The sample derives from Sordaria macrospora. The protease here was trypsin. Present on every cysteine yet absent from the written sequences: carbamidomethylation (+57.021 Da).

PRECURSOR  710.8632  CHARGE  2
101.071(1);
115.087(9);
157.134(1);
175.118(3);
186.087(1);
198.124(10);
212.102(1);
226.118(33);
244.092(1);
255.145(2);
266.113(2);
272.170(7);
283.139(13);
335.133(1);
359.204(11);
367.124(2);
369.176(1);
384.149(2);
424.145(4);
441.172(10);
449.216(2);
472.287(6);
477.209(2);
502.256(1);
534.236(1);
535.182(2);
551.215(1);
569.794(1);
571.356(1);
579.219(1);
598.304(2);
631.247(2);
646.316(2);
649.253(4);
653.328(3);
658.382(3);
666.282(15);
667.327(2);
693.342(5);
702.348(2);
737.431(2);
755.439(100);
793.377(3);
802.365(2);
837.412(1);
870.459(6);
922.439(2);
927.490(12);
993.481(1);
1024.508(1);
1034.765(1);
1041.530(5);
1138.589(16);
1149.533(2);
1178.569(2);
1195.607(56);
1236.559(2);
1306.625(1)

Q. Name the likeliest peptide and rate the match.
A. PQGPNGDPSVLSPR - secure

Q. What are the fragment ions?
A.
y1+: 175.118
y2+: 272.170
y3+: 359.204
y4+: 472.287
y5+: 571.356
y6+: 658.382
y7+: 755.439
y8+: 870.459
y9+: 927.490
y10+: 1041.530
y11+: 1138.589
y11++: 569.794
y12+: 1195.607
y12++: 598.304
b2+: 226.118
b3+: 283.139
b7+: 666.282
y7-H2O+: 737.431
y10-NH3+: 1024.508
y12-NH3+: 1178.569
y13-NH3+: 1306.625
y13-H2O++: 653.328
b3-NH3+: 266.113
b5-NH3+: 477.209
b6-NH3+: 534.236
b7-NH3+: 649.253
a2+: 198.124
a3+: 255.145
p-NH3++: 702.348
internal QG: 186.087
internal PN: 212.102
internal PNGD: 384.149
imm(Q): 101.071

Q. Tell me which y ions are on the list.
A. y1, y2, y3, y4, y5, y6, y7, y8, y9, y10, y11 and y12.

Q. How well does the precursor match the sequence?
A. A theoretical m/z of 710.8626 puts the error at +0.8 ppm.

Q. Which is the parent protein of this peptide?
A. Pru domain-containing protein (SMACR_05728, A0A8S8ZEJ6), residues 109 to 122.